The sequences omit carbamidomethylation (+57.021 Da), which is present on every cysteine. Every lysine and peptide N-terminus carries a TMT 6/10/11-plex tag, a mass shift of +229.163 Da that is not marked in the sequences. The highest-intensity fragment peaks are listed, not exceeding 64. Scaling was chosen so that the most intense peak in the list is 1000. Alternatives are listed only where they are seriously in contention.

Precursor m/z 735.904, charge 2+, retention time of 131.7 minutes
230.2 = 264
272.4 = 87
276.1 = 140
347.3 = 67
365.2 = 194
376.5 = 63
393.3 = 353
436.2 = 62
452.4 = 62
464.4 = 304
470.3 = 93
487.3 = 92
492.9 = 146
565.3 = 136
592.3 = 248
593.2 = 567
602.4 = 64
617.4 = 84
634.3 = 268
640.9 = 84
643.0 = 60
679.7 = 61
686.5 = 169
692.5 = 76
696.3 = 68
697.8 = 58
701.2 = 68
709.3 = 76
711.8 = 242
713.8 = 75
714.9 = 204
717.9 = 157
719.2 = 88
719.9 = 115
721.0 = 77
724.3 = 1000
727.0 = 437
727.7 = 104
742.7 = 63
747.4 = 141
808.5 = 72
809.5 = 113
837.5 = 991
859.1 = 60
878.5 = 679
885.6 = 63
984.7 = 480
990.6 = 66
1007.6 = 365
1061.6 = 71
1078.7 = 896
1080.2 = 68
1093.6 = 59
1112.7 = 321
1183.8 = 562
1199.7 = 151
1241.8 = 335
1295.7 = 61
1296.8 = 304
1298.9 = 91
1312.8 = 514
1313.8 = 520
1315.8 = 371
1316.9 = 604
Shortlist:
1. YAEMIFQAIR 99%
Modifications: only the fixed ones; Formula: C65[13C]4H108N15[15N]O17S; Calculated mass: 1469.7904 Da; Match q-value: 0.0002; Protein: Histone H1/5 (PAPYR_8707, A0ABQ8UA44); Location: 55-64; Taxon: Paratrimastix pyriformis
Interpreted peaks: a1 at 365.2 | b1 at 393.3 | a2 at 436.2 | b2 at 464.4 | y4-NH3 at 470.3 | y4 at 487.3 | a3 at 565.3 | b3 at 593.2 | y5-NH3 at 617.4 | y5 at 634.3 | a4 at 696.3 | b4 at 724.3 | precursor-H2O 2+ at 727.0 | y6 at 747.4 | a5 at 809.5 | b5 at 837.5 | y7 at 878.5 | b6 at 984.7 | y8-NH3 at 990.6 | y8 at 1007.6 | y9-NH3 at 1061.6 | y9 at 1078.7 | b7 at 1112.7 | b8 at 1183.8 | b9 at 1296.8

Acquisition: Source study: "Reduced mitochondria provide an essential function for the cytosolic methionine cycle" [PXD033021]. The origin of the sample is Paratrimastix pyriformis. Experimental condition: material: cells; tmt channels: differential centrifugation subcellular fractions (LOPIT). Digestion enzyme: trypsin. Data were collected with CID fragmentation on Orbitrap Fusion. The fragment scans are low resolution (about ±0.5 m/z).